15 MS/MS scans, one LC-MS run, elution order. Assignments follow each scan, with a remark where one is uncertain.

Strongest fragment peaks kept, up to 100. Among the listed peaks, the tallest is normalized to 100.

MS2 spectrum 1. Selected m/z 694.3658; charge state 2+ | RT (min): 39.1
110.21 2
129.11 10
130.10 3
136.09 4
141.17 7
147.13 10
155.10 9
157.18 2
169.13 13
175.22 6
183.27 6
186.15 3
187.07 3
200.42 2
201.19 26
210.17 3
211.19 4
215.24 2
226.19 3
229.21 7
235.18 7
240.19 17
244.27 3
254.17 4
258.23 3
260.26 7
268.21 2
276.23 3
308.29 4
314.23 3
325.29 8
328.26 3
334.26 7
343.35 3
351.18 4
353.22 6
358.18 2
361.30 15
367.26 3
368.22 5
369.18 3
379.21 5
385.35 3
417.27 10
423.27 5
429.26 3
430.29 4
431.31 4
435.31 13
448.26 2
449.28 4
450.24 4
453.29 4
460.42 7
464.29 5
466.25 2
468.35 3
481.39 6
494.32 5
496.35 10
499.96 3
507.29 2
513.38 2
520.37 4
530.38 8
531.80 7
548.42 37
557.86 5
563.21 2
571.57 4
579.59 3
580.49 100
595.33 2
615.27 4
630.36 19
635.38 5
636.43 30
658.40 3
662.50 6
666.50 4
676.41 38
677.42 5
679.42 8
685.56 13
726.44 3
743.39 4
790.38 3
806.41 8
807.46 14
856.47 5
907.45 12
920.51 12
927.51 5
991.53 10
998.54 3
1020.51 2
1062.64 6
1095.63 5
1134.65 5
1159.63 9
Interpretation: EVPAAIQK(+57.02)AM(+15.99)EK
Confidence: 0.90
Calculated mass: 1386.7177 Da
Mass error: -0.5 ppm
Share of listed intensity explained: 36%
Fragment matches: 129.11 y_1-H2O; 147.13 y_1; 201.19 a_2; 211.19 b_2-H2O; 229.21 b_2; 258.23 y_2-H2O; 276.23 y_2; 379.21 b_4-H2O; 423.27 y_3; 468.35 b_5; 494.32 y_4; 496.35 y_8++; 580.49 y_10++; 679.42 y_5; 685.56 precursor-H2O++; 790.38 y_6-NH3; 807.46 y_6; 920.51 y_7; 991.53 y_8; 1062.64 y_9; 1095.63 b_10-NH3; 1159.63 y_10

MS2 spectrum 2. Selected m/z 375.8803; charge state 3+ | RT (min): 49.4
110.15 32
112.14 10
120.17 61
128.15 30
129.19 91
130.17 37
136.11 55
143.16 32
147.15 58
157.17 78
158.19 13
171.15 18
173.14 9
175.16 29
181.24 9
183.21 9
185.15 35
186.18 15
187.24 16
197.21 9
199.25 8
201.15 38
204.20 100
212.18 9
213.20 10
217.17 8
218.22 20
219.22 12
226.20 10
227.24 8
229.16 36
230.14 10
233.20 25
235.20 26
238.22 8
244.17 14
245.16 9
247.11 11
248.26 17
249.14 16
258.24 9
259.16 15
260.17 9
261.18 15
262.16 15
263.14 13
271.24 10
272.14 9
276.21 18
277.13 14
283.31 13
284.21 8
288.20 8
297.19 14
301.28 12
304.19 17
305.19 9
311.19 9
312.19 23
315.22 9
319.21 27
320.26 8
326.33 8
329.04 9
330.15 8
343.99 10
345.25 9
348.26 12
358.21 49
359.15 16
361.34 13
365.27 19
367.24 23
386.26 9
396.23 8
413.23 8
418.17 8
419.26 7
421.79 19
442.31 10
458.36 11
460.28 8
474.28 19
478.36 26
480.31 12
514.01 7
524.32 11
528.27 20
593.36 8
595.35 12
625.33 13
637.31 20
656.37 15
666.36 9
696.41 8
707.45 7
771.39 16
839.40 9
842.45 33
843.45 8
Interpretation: VALADKYFAK
Confidence: 0.90
Calculated mass: 1124.6230 Da
Mass error: -3.5 ppm
Share of listed intensity explained: 28%
Fragment matches: 120.17 Imm-F; 129.19 y_1-H2O; 136.11 Imm-Y; 143.16 a_2; 147.15 y_1; 171.15 b_2; 218.22 y_2; 329.04 y_5++; 365.27 y_3; 386.26 y_6++; 421.79 y_7++; 478.36 y_8++; 514.01 y_9++; 528.27 y_4; 656.37 y_5; 771.39 y_6; 842.45 y_7; 843.45 y_7 13C

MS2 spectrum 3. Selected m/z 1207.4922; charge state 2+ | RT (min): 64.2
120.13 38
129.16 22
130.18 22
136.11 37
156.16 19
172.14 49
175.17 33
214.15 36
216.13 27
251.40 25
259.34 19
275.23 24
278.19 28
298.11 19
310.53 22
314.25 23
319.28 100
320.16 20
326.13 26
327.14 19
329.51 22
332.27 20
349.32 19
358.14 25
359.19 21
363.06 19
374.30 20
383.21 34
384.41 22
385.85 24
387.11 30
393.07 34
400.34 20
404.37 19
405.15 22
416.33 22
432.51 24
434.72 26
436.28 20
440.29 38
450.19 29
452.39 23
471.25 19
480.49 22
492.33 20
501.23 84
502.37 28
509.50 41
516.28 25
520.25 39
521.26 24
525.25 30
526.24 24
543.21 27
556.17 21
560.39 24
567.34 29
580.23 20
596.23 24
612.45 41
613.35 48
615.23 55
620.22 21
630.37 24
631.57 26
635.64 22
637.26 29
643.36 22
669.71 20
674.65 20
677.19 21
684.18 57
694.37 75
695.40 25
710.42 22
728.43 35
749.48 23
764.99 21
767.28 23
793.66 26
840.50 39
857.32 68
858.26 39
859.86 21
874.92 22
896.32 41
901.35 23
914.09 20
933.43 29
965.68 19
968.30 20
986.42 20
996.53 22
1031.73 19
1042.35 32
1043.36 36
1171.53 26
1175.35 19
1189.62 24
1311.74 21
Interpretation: GNFMYSQWNGGEGQYGQC(+57.02)AMK at M+1
Confidence: 0.85
Not ruled out: GNFMYSQWN(+0.98)GGEGQYGQC(+57.02)AMK, probability 0.15
Calculated mass: 2411.9722 Da
Share of listed intensity explained: 33%
Fragment matches, assuming the first: 120.13 Imm-F; 129.16 y_1-H2O; 130.18 y_1-NH3; 136.11 Imm-Y; 172.14 b_2; 278.19 y_2; 319.28 b_3; 332.27 y_3-NH3; 349.32 y_3; 450.19 b_4; 492.33 y_4-NH3; 509.50 y_4; 596.23 b_5-NH3; 613.35 b_5; 615.23 y_11++; 637.26 y_5; 643.36 y_12++; 694.37 y_6; 695.40 y_6 13C; 793.66 y_14++; 857.32 y_7; 858.26 y_7 13C; 986.42 a_8; 996.53 b_8-H2O; 1042.35 y_9; 1171.53 y_10

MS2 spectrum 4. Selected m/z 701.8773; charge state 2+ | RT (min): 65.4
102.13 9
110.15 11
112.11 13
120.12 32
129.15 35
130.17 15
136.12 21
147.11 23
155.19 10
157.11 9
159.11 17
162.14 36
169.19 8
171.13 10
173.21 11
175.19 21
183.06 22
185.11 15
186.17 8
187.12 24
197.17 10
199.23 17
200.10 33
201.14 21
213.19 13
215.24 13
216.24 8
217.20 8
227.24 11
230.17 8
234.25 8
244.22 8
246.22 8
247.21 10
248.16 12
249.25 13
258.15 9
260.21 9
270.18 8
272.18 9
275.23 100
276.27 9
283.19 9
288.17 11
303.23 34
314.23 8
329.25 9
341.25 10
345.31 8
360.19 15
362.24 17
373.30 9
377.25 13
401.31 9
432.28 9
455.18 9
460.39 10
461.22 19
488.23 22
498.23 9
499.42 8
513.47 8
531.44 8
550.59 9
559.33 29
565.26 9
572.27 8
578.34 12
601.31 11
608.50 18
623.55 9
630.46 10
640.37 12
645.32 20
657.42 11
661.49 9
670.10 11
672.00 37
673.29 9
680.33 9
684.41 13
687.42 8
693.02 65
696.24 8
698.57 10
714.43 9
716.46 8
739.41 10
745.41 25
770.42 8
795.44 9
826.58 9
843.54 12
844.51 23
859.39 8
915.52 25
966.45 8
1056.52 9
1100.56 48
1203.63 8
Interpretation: (+26.02)-IYGQAVHFVNTK
Confidence: 0.75
Not ruled out: none of these, probability 0.25
Fragment matches: 110.15 Imm-H; 112.11 a_1; 120.12 Imm-F; 129.15 y_1-H2O; 136.12 Imm-Y; 147.11 y_1; 230.17 y_2-H2O; 248.16 y_2; 275.23 a_2; 303.23 b_2; 360.19 b_3; 362.24 y_3; 373.30 y_6++; 461.22 y_4; 488.23 b_4; 513.47 y_9-H2O++; 531.44 a_5; 559.33 b_5; 608.50 y_5; 640.37 b_6-H2O; 693.02 precursor-H2O++; 745.41 y_6; 795.44 b_7; 844.51 y_7; 915.52 y_8; 1100.56 y_10

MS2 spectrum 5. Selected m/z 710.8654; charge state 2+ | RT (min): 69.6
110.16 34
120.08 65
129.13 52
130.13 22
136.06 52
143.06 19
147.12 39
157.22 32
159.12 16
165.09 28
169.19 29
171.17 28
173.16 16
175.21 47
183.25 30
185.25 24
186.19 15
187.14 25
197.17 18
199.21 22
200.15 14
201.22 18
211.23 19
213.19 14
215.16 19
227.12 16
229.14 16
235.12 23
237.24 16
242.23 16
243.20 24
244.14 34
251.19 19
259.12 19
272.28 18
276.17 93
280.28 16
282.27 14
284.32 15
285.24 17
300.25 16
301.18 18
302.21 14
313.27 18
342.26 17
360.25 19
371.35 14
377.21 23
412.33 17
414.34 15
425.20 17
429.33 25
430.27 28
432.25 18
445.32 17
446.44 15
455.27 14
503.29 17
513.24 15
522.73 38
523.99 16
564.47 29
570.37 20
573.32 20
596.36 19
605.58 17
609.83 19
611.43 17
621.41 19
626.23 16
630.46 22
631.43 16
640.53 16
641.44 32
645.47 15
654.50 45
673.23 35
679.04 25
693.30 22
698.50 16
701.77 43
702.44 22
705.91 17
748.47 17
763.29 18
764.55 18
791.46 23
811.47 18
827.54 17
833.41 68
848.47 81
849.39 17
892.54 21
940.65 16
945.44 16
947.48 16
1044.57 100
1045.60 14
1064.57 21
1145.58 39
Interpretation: FQTPVGPW(+31.99)SLTR
Confidence: 0.75
Not ruled out: none of these, probability 0.25
Fragment matches: 157.22 y_1-H2O; 175.21 y_1; 259.12 b_2-NH3 or y_2-NH3; 276.17 y_2 or b_2; 360.25 b_3-NH3; 377.21 b_3; 522.73 y_9++; 573.32 b_5; 701.77 precursor-H2O++; 791.46 y_6; 848.47 y_7; 849.39 y_7 13C; 945.44 b_8; 947.48 y_8; 1044.57 y_9; 1045.60 y_9 13C; 1145.58 y_10

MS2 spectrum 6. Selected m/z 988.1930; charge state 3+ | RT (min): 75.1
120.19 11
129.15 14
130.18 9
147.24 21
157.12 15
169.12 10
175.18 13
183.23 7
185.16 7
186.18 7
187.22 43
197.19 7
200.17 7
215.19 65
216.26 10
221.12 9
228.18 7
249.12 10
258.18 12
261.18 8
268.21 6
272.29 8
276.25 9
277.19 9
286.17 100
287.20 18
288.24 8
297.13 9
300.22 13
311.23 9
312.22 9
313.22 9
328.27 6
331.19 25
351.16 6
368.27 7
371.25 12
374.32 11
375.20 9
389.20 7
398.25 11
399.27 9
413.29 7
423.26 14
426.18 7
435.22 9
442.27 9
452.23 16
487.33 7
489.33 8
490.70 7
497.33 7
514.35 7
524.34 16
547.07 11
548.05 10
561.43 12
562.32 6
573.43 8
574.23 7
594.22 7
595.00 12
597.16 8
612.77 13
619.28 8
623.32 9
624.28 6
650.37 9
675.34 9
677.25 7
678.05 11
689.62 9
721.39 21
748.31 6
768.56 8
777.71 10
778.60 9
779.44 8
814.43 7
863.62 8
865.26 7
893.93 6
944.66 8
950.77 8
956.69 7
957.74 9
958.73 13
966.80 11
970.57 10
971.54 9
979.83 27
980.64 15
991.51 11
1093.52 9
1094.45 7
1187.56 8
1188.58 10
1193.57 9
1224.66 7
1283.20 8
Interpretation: TLAIPEHERVDITN(+0.98)GQPVNVQYLNIK
Confidence: 0.85
Not ruled out: none of these, probability 0.15
Calculated mass: 2961.5560 Da
Mass error: +0.4 ppm
Share of listed intensity explained: 30%
Fragment matches: 129.15 y_1-H2O; 147.24 y_1; 187.22 a_2; 197.19 b_2-H2O; 215.19 b_2; 258.18 a_3; 268.21 b_3-H2O; 286.17 b_3; 374.32 y_3; 487.33 y_4; 524.34 b_9++; 650.37 y_5; 958.73 y_17++; 991.51 y_8; 1093.52 b_20++; 1187.56 y_10

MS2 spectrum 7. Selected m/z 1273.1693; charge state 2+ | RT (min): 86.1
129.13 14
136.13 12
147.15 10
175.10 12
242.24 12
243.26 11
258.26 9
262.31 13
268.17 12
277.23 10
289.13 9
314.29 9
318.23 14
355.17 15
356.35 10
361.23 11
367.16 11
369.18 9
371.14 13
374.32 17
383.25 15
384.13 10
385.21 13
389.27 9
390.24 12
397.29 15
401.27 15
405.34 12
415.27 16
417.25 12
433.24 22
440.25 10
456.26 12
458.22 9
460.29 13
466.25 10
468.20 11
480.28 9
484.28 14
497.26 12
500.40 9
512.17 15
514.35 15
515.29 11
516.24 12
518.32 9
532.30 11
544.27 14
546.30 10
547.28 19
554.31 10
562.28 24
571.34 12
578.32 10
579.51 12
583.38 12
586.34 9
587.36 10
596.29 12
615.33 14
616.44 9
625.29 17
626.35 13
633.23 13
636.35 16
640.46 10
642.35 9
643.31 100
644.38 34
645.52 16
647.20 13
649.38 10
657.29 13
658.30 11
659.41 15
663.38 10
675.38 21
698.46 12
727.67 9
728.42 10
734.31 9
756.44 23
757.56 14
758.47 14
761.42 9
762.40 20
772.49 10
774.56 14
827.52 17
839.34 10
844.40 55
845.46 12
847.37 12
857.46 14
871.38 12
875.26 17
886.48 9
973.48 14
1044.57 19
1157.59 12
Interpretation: (+42.01)-DKFEIVTPSESILAEPTVSVVDK
Confidence: 0.70
Not ruled out: DK(+42.01)FEIVTPSESILAEPTVSVVDK, probability 0.20; none of these, probability 0.10
Fragment matches, assuming the first: 129.13 y_1-H2O; 147.15 y_1; 268.17 b_2-H2O; 361.23 y_3; 415.27 b_3-H2O; 433.24 b_3; 460.29 y_4; 544.27 b_4-H2O; 547.28 y_5; 562.28 b_4; 579.51 y_11++; 657.29 b_5-H2O; 675.38 b_5; 756.44 b_6-H2O; 757.56 b_6-H2O 13C; 774.56 b_6; 844.40 y_8; 845.46 y_8 13C; 857.46 b_7-H2O; 886.48 y_17++; 973.48 y_9; 1044.57 y_10; 1157.59 y_11

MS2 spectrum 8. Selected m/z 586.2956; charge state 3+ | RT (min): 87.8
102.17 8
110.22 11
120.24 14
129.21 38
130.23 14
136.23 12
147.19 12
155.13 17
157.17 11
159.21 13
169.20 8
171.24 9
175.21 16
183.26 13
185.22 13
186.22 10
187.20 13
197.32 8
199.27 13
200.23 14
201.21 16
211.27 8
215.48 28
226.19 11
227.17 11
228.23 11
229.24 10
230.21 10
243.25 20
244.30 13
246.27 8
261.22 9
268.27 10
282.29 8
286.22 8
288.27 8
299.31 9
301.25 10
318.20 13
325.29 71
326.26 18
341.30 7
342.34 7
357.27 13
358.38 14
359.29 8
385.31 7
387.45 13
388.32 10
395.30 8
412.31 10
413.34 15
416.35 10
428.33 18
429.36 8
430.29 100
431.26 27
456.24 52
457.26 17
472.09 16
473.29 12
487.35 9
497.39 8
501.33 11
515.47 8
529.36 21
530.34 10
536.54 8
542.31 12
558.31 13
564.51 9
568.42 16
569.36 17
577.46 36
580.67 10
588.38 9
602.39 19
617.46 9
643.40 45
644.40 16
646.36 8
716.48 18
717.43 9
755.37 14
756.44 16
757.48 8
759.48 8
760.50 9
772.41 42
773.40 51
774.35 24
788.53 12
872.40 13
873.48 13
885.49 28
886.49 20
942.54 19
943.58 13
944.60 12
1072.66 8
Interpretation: (+26.02)-AGLGMMEGVLENVPSAR
Confidence: 0.90
Calculated mass: 1755.8648 Da
Mass error: +0.1 ppm
Share of listed intensity explained: 40%
Fragment matches: 155.13 b_2; 157.17 y_1-H2O; 175.21 y_1; 246.27 y_2; 268.27 b_3; 325.29 b_4; 387.45 b_8++; 412.31 y_4-H2O; 430.29 y_4; 431.26 y_4 13C; 456.24 b_5; 457.26 b_5 13C; 529.36 y_5; 530.34 y_5 13C; 580.67 precursor-H2O+++; 643.40 y_6; 644.40 y_6 13C; 755.37 y_7-NH3 or b_8-H2O; 756.44 b_15++; 772.41 y_7; 773.40 b_8; 774.35 b_8 13C; 872.40 b_9; 885.49 y_8

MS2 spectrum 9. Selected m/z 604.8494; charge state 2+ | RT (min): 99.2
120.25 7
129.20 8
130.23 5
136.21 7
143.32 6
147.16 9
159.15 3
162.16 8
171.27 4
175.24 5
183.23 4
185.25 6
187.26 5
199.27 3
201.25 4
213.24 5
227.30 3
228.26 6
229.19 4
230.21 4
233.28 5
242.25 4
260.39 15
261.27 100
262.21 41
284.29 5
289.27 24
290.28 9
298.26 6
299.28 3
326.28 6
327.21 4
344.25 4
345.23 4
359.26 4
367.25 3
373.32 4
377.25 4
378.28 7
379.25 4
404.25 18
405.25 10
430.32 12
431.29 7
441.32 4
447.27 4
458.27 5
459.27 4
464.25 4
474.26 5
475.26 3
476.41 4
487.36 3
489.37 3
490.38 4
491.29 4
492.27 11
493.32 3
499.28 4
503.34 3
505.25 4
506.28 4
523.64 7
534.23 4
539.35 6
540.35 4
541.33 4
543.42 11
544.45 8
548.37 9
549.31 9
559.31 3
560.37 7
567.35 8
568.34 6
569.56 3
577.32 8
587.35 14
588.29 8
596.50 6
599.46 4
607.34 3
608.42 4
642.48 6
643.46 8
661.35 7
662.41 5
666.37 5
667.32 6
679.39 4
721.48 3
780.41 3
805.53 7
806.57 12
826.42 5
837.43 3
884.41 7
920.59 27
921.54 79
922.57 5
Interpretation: (+26.02)-YVDYVLGILK
Confidence: 0.45
Not ruled out: (+26.02)-YVDYVLGIIK, probability 0.45; none of these, probability 0.10
Fragment matches, assuming the first: 129.20 y_1-H2O; 136.21 Imm-Y; 147.16 y_1; 162.16 a_1; 242.25 y_2-H2O; 260.39 y_2; 261.27 a_2; 289.27 b_2; 373.32 y_3; 404.25 b_3; 430.32 y_4; 539.35 a_4; 543.42 y_5; 567.35 b_4; 642.48 y_6; 666.37 b_5; 805.53 y_7; 920.59 y_8; 921.54 a_8

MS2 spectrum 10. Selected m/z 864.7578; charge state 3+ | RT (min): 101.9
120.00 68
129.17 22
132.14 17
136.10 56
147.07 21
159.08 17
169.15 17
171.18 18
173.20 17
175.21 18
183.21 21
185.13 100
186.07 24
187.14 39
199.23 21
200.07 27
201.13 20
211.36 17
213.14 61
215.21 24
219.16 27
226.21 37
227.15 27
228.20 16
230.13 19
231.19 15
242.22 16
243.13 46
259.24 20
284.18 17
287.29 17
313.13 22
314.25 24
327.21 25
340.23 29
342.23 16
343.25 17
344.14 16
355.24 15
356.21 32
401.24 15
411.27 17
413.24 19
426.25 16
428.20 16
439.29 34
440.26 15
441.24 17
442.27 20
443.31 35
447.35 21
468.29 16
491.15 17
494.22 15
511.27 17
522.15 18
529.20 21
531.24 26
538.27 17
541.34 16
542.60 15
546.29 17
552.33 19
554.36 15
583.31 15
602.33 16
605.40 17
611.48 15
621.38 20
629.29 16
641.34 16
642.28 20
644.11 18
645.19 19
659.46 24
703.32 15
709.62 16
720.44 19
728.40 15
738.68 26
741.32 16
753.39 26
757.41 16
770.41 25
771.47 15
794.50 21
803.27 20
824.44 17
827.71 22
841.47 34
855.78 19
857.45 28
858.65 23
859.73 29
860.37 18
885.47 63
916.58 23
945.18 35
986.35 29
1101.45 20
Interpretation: TLNAEIVFVMSQGTDTPEQLNER
Confidence: 0.85
Not ruled out: none of these, probability 0.15
Calculated mass: 2591.2537 Da
Mass error: -0.8 ppm
Share of listed intensity explained: 17%
Fragment matches: 120.00 Imm-F; 175.21 y_1; 187.14 a_2; 215.21 b_2; 443.31 y_7++; 529.20 b_5; 531.24 y_4; 642.28 b_6; 659.46 y_5; 741.32 b_7; 885.47 y_7; 986.35 y_8; 1101.45 y_9

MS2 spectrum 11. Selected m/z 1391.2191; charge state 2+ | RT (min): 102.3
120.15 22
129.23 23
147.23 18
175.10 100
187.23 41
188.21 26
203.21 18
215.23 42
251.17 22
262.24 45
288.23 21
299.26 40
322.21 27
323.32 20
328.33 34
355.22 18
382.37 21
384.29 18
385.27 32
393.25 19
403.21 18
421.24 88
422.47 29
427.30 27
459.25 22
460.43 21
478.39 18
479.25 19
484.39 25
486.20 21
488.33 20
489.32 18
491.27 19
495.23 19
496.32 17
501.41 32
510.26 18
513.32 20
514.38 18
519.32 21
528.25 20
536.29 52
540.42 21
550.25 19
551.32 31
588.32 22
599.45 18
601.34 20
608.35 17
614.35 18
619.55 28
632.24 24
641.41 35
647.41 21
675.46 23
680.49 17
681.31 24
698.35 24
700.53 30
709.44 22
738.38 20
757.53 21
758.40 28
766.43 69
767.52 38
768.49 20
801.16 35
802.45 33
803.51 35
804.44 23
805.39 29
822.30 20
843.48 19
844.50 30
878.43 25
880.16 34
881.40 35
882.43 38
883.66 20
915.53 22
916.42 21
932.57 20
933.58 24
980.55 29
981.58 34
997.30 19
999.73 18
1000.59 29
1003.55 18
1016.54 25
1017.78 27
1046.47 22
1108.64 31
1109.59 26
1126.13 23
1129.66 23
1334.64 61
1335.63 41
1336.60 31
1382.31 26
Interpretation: TLLGQQGYATLADIPEKVDMVDVFR at M+2
Confidence: 0.99
Calculated mass: 2778.4262 Da
Share of listed intensity explained: 40%
Fragment matches: 120.15 Imm-F; 175.10 y_1; 187.23 a_2; 215.23 b_2; 322.21 y_2; 328.33 b_3; 385.27 b_4; 403.21 y_3-H2O; 421.24 y_3; 495.23 b_5-H2O; 513.32 b_5; 519.32 y_4-NH3; 536.29 y_4; 641.41 b_6; 680.49 b_7-H2O; 681.31 b_7-NH3; 698.35 b_7; 766.43 y_6; 767.52 y_6 13C; 843.48 b_8-H2O; 844.50 b_8-NH3; 881.40 y_7; 915.53 b_9-NH3 or y_16-H2O++; 932.57 b_9; 980.55 y_8; 1016.54 b_10-NH3; 1108.64 y_9; 1109.59 y_9 13C; 1129.66 b_11-NH3; 1334.64 y_11; 1335.63 y_11 13C

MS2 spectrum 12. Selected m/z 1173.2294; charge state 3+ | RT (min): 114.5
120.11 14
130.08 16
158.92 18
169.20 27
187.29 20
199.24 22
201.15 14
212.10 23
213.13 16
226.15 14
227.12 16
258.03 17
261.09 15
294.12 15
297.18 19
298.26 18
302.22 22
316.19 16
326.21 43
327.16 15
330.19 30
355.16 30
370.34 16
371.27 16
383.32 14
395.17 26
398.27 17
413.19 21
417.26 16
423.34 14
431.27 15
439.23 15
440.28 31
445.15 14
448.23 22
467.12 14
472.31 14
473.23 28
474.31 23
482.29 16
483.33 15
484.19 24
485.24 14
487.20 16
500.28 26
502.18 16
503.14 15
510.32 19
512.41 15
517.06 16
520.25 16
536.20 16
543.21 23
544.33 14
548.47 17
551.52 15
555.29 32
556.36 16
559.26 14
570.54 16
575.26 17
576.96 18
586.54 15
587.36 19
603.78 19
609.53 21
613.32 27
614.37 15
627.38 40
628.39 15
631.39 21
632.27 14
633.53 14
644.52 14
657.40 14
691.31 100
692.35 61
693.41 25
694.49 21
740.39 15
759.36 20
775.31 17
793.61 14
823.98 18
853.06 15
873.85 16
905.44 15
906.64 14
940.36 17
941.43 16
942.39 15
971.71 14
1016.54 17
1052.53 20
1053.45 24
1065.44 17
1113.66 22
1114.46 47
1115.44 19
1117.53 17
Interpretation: WGGPSEQRLTDGFGPGNFPETHDRANNPAVHR at M+1
Confidence: 0.25
Not ruled out: none of these, probability 0.75
Fragment matches: 120.11 Imm-F; 398.27 b_4; 482.29 y_4; 793.61 b_15++; 1065.44 b_20++

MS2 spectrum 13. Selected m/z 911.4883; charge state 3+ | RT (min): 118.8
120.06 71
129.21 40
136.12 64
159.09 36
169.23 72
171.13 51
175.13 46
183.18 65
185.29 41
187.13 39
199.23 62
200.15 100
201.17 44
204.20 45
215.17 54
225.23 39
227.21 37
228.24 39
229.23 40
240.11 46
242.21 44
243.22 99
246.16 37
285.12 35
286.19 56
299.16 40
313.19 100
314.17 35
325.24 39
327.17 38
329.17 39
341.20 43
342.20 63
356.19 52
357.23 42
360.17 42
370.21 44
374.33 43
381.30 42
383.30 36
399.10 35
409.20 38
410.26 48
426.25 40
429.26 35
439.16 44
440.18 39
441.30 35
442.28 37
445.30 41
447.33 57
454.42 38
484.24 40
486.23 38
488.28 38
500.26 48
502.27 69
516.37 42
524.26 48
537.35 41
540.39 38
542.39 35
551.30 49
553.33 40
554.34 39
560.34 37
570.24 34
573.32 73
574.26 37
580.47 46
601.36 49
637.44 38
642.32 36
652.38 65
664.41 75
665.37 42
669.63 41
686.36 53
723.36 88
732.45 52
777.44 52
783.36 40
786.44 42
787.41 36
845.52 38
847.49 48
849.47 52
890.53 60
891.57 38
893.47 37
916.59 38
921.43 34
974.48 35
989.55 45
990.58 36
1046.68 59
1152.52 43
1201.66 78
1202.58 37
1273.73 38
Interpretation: (+26.02)-LYAAGAHYVVDSLADLPGVIAHINAR
Confidence: 0.90
Calculated mass: 2731.4446 Da
Mass error: -0.6 ppm
Share of listed intensity explained: 10%
Fragment matches: 136.12 Imm-Y; 175.13 y_1; 246.16 y_2; 360.17 y_3; 374.33 b_3; 445.30 b_4; 502.27 b_5; 573.32 b_6; 893.47 y_8; 1273.73 b_12

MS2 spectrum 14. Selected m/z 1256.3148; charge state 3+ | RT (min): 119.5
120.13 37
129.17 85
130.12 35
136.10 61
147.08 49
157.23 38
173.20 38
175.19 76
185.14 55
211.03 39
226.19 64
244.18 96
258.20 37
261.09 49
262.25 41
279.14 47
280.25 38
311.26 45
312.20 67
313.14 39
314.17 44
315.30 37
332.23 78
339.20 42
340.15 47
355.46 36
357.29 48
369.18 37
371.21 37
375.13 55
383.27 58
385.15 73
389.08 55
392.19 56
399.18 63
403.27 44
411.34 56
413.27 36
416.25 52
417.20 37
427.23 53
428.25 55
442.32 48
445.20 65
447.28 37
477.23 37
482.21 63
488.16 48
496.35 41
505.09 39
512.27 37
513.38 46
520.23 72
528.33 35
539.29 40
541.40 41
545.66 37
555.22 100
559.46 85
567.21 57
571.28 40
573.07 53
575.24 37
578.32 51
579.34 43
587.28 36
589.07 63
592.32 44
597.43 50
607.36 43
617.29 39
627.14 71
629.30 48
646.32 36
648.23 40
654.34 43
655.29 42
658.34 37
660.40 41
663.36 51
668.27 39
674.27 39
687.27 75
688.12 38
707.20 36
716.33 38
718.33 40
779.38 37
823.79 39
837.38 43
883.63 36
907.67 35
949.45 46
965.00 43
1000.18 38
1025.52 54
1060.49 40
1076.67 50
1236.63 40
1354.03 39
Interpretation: GVSLSDWSDLPDTLKPALEAIALHGTEENFALLDK at M+1
Confidence: 0.90
Calculated mass: 3764.9149 Da
Share of listed intensity explained: 15%
Fragment matches: 120.13 Imm-F; 129.17 a_2 or y_1-H2O; 147.08 y_1; 157.23 b_2; 244.18 b_3; 357.29 b_4; 375.13 y_3; 559.46 y_5; 949.45 y_8; 1060.49 b_10; 1076.67 y_20++; 1236.63 y_11; 1354.03 y_25++

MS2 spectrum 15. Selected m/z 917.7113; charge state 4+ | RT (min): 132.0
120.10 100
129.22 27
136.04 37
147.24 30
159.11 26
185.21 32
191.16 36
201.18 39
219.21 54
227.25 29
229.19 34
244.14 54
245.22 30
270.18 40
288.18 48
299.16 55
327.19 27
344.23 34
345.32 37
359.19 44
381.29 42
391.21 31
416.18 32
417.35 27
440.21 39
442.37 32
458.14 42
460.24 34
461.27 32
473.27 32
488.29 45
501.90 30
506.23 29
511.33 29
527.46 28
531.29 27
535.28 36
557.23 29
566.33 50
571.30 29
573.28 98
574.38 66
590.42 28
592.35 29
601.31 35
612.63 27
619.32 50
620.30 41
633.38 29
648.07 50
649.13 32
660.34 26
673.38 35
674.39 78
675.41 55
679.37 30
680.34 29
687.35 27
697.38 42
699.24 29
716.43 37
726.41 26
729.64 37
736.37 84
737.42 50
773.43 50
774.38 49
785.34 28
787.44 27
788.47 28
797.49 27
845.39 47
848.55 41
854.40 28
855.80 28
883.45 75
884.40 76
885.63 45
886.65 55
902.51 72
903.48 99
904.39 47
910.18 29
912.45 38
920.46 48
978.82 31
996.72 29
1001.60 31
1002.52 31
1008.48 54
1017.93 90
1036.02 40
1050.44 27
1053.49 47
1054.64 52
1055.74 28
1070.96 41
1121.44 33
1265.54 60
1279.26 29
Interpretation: no peptide assigned

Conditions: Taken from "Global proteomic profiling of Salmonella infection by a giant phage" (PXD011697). Sample source (organism): Salmonella phage SPN3US. Experimental condition: material: cells; medium: M9CA medium with glucose. Proteolysis: trypsin. Data acquired on Orbitrap Fusion Lumos. Fragment masses are of low resolution, good to about 0.5 m/z.